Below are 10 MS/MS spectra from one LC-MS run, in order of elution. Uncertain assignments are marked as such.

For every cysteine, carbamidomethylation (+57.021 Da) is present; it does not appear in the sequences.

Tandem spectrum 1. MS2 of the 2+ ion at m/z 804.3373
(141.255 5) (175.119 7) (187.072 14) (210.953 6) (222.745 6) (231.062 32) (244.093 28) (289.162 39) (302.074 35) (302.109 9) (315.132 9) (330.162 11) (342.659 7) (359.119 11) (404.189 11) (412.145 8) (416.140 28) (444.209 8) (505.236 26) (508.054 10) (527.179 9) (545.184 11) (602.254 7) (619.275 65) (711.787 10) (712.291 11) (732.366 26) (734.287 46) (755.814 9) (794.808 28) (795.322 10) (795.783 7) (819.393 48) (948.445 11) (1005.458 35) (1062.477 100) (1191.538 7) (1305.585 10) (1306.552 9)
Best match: DDAGGEGGESINTDNR selected as M+1
Probability: 0.99
Alternative assignments: none
Bonds covered: 13 of 15
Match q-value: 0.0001
Precursor neutral mass: 1606.660 Da (M+1 peak)
Ions assigned: {"175.119": "y1", "289.162": "y2", "404.189": "y3", "505.236": "y4", "619.275": "y5", "732.366": "y6", "819.393": "y7", "948.445": "y8", "1005.458": "y9", "1062.477": "y10", "1191.538": "y11", "231.062": "b2", "359.119": "b4", "416.140": "b5", "545.184": "b6", "602.254": "y5-NH3", "527.179": "b6-H2O", "795.322": "p-NH3²⁺", "187.072": "internal DA", "244.093": "internal DAG", "315.132": "internal AGGE", "444.209": "internal ESIN"}

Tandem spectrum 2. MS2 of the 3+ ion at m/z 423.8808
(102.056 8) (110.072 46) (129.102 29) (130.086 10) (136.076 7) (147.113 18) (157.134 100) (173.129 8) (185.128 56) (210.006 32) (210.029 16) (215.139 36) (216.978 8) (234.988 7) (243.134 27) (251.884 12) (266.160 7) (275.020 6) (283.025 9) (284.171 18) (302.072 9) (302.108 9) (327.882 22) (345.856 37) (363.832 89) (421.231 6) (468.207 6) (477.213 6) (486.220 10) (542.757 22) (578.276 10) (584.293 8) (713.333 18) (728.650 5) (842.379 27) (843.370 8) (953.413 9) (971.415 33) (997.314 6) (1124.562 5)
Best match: IALEEEYHHK selected as M+1
Probability: 0.99
Alternative assignments: none
Bonds covered: 9 of 9
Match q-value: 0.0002
Precursor neutral mass: 1268.621 Da (M+1 peak)
Ions assigned: {"147.113": "y1", "284.171": "y2", "421.231": "y3", "584.293": "y4", "713.333": "y5", "842.379": "y6", "971.415": "y7", "486.220": "y7²⁺", "542.757": "y8²⁺", "578.276": "y9²⁺", "185.128": "b2", "129.102": "y1-H2O", "130.086": "y1-NH3", "266.160": "y2-H2O", "953.413": "y7-H2O", "477.213": "y7-H2O²⁺", "157.134": "a2", "215.139": "internal LE-CO", "243.134": "internal LE", "102.056": "E immonium", "110.072": "H immonium", "136.076": "Y immonium"}

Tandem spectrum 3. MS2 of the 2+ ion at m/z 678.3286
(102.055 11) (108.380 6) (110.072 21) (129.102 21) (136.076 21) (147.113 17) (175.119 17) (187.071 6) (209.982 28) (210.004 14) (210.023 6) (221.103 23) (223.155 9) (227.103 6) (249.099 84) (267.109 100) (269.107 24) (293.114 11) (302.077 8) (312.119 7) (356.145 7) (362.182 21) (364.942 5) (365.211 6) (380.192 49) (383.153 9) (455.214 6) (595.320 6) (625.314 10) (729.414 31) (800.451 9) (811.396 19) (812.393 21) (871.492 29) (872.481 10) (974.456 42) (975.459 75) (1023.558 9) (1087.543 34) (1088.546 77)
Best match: EHIYSEGYTVR selected as M+2
Probability: 0.99
Alternative assignments: none
Bonds covered: 5 of 10
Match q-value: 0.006
Precursor neutral mass: 1354.643 Da (M+2 peak)
Ions assigned: {"175.119": "y1", "595.320": "y5", "811.396": "y7", "974.456": "y8", "1087.543": "y9", "267.109": "b2", "380.192": "b3", "249.099": "b2-H2O", "362.182": "b3-H2O", "102.055": "a1", "187.071": "internal EG", "110.072": "H immonium", "136.076": "Y immonium", "812.393": "y7+i", "975.459": "y8+i", "1088.546": "y9+i"}

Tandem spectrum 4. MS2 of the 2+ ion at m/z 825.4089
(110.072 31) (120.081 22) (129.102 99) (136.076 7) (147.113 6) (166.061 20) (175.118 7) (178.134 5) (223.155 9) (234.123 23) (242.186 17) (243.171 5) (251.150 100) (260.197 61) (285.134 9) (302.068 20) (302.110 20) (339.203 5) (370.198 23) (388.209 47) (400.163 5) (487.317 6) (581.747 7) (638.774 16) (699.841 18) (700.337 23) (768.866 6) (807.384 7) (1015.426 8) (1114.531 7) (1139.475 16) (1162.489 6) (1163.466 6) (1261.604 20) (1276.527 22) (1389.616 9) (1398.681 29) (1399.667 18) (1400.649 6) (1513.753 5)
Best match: LHHFDSDYFNIKI selected as M+1
Probability: 0.99
Alternative assignments: none
Bonds covered: 7 of 12
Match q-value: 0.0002
Precursor neutral mass: 1648.803 Da (M+1 peak)
Ions assigned: {"260.197": "y2", "487.317": "y4", "1114.531": "y9", "1261.604": "y10", "1398.681": "y11", "699.841": "y11²⁺", "251.150": "b2", "388.209": "b3", "1015.426": "b8", "1162.489": "b9", "581.747": "b9²⁺", "1276.527": "b10", "638.774": "b10²⁺", "1389.616": "b11", "242.186": "y2-H2O", "243.171": "y2-NH3", "370.198": "b3-H2O", "223.155": "a2", "285.134": "internal HF", "400.163": "internal HFD", "110.072": "H immonium", "120.081": "F immonium", "136.076": "Y immonium", "700.337": "y11²⁺+i"}

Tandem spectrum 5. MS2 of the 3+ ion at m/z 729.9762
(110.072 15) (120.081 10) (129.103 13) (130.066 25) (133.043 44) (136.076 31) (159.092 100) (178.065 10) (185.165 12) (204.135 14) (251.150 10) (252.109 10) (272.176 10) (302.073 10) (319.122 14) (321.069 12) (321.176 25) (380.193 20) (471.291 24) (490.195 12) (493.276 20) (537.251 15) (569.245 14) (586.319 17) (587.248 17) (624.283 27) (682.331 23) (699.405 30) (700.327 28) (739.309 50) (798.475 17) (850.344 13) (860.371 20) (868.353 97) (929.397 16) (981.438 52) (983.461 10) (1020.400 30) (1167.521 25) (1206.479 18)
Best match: HNTFSICCWLEDSSESSK selected as M+1
Probability: 0.99
Alternative assignments: none
Bonds covered: 9 of 17
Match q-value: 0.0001
Precursor neutral mass: 2186.907 Da (M+1 peak)
Ions assigned: {"321.176": "y3", "537.251": "y5", "624.283": "y6", "739.309": "y7", "868.353": "y8", "981.438": "y9", "1167.521": "y10", "252.109": "b2", "860.371": "b7", "1020.400": "b8", "1206.479": "b9", "129.103": "y1-H2O", "850.344": "y8-H2O", "569.245": "b5-H2O", "682.331": "b6-H2O", "321.069": "internal CC", "110.072": "H immonium", "120.081": "F immonium", "133.043": "C(cam) immonium", "159.092": "W immonium"}

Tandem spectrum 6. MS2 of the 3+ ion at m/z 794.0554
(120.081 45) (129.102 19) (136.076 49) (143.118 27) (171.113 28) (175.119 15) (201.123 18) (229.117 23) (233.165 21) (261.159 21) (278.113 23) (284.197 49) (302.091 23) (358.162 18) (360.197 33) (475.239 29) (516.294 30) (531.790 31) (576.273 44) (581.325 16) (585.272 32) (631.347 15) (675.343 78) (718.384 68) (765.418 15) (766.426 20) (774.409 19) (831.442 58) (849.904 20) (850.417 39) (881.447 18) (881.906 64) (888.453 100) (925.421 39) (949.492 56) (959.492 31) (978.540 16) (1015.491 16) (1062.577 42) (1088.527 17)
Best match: GILFVSPGLDSYDGM(ox)IIGEHSR selected as M+1
Probability: 0.90
Alternative assignments: none
Bonds covered: 7 of 21
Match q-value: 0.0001
Precursor neutral mass: 2379.144 Da (M+1 peak)
Ions assigned: {"175.119": "y1", "585.272": "y5", "1015.491": "y9", "881.906": "y16²⁺", "925.421": "y17²⁺", "171.113": "b2", "284.197": "b3", "849.904": "y16-CH4SO²⁺", "143.118": "a2", "120.081": "F immonium", "136.076": "Y immonium"}

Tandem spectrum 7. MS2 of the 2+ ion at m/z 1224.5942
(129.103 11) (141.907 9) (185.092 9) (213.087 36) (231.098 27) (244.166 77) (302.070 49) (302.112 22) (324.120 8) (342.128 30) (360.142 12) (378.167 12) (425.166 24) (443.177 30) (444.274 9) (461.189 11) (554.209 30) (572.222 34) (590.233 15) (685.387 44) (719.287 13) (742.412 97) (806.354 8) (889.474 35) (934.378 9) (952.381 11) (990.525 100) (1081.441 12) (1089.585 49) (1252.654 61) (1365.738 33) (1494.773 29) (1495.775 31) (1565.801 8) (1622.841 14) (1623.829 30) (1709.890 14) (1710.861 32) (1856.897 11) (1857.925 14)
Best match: ETETEFSGAELYVTFGPGSSLPK selected as M+2
Probability: 0.99
Alternative assignments: none
Bonds covered: 17 of 22
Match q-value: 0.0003
Precursor neutral mass: 2447.174 Da (M+2 peak)
Ions assigned: {"244.166": "y2", "444.274": "y4", "685.387": "y7", "742.412": "y8", "889.474": "y9", "990.525": "y10", "1089.585": "y11", "1252.654": "y12", "1365.738": "y13", "1494.773": "y14", "1565.801": "y15", "1622.841": "y16", "1709.890": "y17", "231.098": "b2", "360.142": "b3", "461.189": "b4", "590.233": "b5", "952.381": "b9", "1081.441": "b10", "129.103": "y1-H2O", "213.087": "b2-H2O", "342.128": "b3-H2O", "443.177": "b4-H2O", "572.222": "b5-H2O", "719.287": "b6-H2O", "934.378": "b9-H2O", "378.167": "internal TEF", "1495.775": "y14+i"}

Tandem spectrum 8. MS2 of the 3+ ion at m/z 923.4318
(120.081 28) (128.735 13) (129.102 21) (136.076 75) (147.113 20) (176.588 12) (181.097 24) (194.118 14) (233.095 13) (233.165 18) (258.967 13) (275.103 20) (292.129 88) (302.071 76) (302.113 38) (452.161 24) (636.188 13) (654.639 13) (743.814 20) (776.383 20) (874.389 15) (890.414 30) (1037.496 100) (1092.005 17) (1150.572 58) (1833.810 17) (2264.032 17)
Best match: YQCPPGHYNDLASLIFNTNDDAIK selected as M+2
Probability: 0.75
Alternative assignments: YQCPPGHYN(deam)DLASLIFNTNDDAIK selected as M+1 (0.15)
A deamidated peptide is hard to tell from a heavier isotope of the unmodified one.
Precursor neutral mass: 2767.274 Da (M+2 peak)
Ions assigned (best match): {"147.113": "y1", "776.383": "y7", "890.414": "y8", "1037.496": "y9", "1150.572": "y10", "292.129": "b2", "452.161": "b3", "129.102": "y1-H2O", "275.103": "b2-NH3", "743.814": "b13-NH3²⁺", "120.081": "F immonium", "136.076": "Y immonium"}

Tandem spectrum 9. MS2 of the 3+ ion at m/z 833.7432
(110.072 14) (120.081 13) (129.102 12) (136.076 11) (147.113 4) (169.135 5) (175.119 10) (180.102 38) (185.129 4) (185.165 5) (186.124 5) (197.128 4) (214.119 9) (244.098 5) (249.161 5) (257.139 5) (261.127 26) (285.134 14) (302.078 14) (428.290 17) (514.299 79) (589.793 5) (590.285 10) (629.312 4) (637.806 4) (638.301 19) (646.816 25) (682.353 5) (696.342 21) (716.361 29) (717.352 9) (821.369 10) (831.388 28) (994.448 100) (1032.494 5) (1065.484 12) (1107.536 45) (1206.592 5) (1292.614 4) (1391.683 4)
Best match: LM(ox)SETKDPFLNVIYDSDPLER selected as M+1
Probability: 0.99
Alternative assignments: none
Bonds covered: 11 of 20
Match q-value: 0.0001
Precursor neutral mass: 2498.208 Da (M+1 peak)
Ions assigned: {"175.119": "y1", "514.299": "y4", "716.361": "y6", "831.388": "y7", "994.448": "y8", "1107.536": "y9", "1206.592": "y10", "261.127": "b2", "821.369": "b7", "1065.484": "b9", "589.793": "b10²⁺", "1292.614": "b11", "646.816": "b11²⁺", "1391.683": "b12", "696.342": "b12²⁺", "197.128": "b2-CH4SO", "637.806": "b11-H2O²⁺", "638.301": "b11-NH3²⁺", "1032.494": "b18-H2O²⁺", "186.124": "internal NV-CO", "214.119": "internal NV", "120.081": "F immonium", "136.076": "Y immonium"}

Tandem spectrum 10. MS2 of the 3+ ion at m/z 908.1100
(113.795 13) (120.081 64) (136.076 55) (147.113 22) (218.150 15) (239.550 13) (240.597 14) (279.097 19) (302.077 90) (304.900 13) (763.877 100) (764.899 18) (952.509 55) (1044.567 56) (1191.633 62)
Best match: YDSIM(ox)QSLQLPPHFATEISEEAAK selected as M+1
Probability: 0.60
Alternative assignments: another sequence or form (0.40)
Precursor neutral mass: 2721.308 Da (M+1 peak)
Ions assigned: {"147.113": "y1", "218.150": "y2", "279.097": "b2", "763.877": "b13²⁺", "120.081": "F immonium", "136.076": "Y immonium"}

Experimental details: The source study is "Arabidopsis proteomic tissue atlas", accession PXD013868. Sample: Arabidopsis thaliana. Peptides were produced with trypsin as the protease. Setup: Q Exactive HF, HCD.